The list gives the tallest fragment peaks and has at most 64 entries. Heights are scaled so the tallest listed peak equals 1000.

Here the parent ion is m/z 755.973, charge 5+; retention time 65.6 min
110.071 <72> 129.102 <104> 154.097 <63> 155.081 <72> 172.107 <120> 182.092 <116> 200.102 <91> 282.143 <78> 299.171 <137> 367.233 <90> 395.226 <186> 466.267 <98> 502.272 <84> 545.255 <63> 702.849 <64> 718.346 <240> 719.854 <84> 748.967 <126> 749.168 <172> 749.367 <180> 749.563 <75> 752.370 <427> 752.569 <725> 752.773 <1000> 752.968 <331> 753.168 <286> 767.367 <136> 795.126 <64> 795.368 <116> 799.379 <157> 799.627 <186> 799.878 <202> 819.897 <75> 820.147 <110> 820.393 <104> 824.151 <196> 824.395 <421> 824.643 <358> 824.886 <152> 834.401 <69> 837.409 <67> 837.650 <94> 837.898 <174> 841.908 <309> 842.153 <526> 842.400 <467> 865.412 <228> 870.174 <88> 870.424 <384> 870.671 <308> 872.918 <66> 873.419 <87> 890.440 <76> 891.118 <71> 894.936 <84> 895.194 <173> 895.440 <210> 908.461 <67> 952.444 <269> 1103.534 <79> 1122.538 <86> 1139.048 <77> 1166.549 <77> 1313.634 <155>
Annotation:
m/z 502.272: y5
m/z 718.346: y7
m/z 865.412: y8
m/z 952.444: y9
m/z 545.255: y10++
m/z 200.102: b2
m/z 299.171: b3
m/z 182.092: b2-H2O
m/z 282.143: b3-NH3
m/z 395.226: b4-NH3
m/z 466.267: b5-NH3
m/z 172.107: a2
m/z 752.370: p-H2O^5
m/z 752.569: p-NH3^5
m/z 110.071: Imm-H
m/z 752.773: p-NH3^5 13C
m/z 752.968: p-NH3^5 13C2
m/z 753.168: p-NH3^5 13C3
Putative peptide: QAVLAVEYMERGTMTGLALRHMVEHSFSEAQGAR [0.60]
Measured neutral mass: 3774.829 Da

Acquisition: The biological material was derived from Homo sapiens. Cleavage enzyme: trypsin. Fragmentation was carried out by HCD.